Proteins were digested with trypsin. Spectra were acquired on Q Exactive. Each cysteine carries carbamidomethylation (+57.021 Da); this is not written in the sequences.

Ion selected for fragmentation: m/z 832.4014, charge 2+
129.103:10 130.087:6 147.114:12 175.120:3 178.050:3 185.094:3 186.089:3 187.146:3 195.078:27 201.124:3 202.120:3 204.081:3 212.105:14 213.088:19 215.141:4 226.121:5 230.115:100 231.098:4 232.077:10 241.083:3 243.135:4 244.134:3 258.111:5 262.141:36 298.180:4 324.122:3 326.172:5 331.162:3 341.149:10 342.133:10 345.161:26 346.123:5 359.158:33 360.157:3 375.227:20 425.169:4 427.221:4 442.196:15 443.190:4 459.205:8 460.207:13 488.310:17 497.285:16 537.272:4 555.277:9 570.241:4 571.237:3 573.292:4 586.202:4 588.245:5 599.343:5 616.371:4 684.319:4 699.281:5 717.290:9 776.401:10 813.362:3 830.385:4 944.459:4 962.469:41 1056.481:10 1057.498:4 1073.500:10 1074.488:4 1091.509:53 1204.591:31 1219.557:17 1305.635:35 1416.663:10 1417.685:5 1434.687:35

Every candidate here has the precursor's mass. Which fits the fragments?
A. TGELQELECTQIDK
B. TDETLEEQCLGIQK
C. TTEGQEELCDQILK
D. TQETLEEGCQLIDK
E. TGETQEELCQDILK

D, that is, TQETLEEGCQLIDK. Totals of matched b and y ions: 3 for A, 2 for B, 3 for C, 15 for D and 4 for E.

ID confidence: near certain
Fragment assignments: [(129.103, "y1-H2O"), (130.087, "y1-NH3"), (147.114, "y1"), (187.146, "int(TL-CO)"), (202.120, "a2"), (212.105, "b2-H2O"), (213.088, "b2-NH3"), (215.141, "int(TL)"), (230.115, "b2"), (231.098, "int(ET)"), (243.135, "int(LE)"), (244.134, "y2-H2O"), (258.111, "int(QE)"), (262.141, "y2"), (331.162, "a3"), (341.149, "b3-H2O"), (342.133, "b3-NH3"), (346.123, "int(GCQ)"), (359.158, "b3"), (375.227, "y3"), (442.196, "b4-H2O"), (459.205, "int(GCQL)"), (460.207, "b4"), (488.310, "y4"), (555.277, "b5-H2O"), (573.292, "b5"), (599.343, "y5-NH3"), (616.371, "y5"), (684.319, "b6-H2O"), (776.401, "y6"), (813.362, "b7-H2O"), (944.459, "y8-H2O"), (962.469, "y8"), (1073.500, "y9-H2O"), (1074.488, "y9-NH3"), (1091.509, "y9"), (1204.591, "y10"), (1305.635, "y11"), (1434.687, "y12")]